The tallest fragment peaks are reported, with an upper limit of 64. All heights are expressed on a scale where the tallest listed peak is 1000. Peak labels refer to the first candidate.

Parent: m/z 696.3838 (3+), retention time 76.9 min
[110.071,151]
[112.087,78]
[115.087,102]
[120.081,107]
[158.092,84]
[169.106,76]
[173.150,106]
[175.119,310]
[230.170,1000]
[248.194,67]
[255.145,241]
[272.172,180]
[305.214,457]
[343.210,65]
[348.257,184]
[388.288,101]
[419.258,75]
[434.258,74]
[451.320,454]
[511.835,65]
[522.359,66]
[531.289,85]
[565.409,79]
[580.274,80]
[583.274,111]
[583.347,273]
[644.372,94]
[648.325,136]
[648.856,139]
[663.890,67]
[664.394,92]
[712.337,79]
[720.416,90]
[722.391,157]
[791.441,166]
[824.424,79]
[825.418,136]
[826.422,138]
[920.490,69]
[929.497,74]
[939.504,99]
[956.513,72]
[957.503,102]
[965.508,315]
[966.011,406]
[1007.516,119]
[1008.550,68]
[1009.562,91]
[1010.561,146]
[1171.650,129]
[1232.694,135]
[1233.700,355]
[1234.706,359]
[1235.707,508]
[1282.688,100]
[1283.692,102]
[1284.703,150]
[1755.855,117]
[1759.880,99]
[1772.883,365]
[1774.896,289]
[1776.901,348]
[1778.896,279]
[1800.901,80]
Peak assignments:
y1 +R 175.119
y2 +P 272.172
y3 +A 343.210
y5 +ST 531.289
y6 +L 644.372
y7 +F 791.441
y8 +E 920.490
y9 +S 1007.516
y10++ +K[+304.2071] 720.416
b1 +[+304.2071]-N 419.258
b3 +ND 648.325
b6++ +K[+304.2071]SE 648.856
b7++ +F 722.391
y1-NH3 158.092
y2-NH3 255.145
imm. R-NH3 112.087
imm. F 120.081
cleaved tag 305.214
Best hit: [+304.2071]-NNDK[+304.2071]SEFLSTAPR
Estimated probability: 99%
Mods: a TMTpro tag on the N-terminus and a TMTpro tag on K4; Molecular formula: C78[13C]14H149N21[15N]4O29; Calculated mass: 2086.1304 Da; Error: -0.4 ppm; Share of listed intensity explained: 24%; Cleavages seen: 10 of 12; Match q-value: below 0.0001; From protein: Origin recognition complex subunit 2 (ORC2, Q13416); Location: 152-164; Organism: Homo sapiens

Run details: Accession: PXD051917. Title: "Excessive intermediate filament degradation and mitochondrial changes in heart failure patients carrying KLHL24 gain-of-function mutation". Source species: Homo sapiens. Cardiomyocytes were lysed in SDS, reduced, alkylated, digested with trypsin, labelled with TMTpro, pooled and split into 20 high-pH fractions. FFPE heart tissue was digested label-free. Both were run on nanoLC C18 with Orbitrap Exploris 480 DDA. Digestion was done with trypsin. The instrument in this experiment was Orbitrap Exploris 480; ions were fragmented by HCD.